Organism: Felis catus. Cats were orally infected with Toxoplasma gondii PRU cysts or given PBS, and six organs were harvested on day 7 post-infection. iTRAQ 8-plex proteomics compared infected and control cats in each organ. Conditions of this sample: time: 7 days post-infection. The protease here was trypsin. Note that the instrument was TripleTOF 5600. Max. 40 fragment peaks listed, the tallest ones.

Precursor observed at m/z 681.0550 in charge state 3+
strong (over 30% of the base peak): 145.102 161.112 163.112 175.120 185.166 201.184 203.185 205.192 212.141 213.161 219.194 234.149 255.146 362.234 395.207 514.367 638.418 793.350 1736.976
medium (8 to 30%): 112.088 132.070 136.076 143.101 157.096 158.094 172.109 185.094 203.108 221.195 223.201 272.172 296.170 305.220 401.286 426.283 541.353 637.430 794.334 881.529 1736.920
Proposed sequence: (itraq8)-GMTNEEK(itraq8)EILIR
Match probability: 90%
Next best: -
Elemental formula: C74[13C]14H153N23[15N]2O27S
Explained intensity: 21%
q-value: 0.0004
From protein: Periostin (POSTN, A0ABI7ZPA9)
Protein's organism: Felis catus
Residues whose order the peaks leave open: M2-E8
Labelled peaks: 112.088 is imm. R-17; 158.094 is y1-17; 175.120 is y1; 362.234 is b1; 401.286 is y3; 514.367 is y4; 1736.920 is b10-17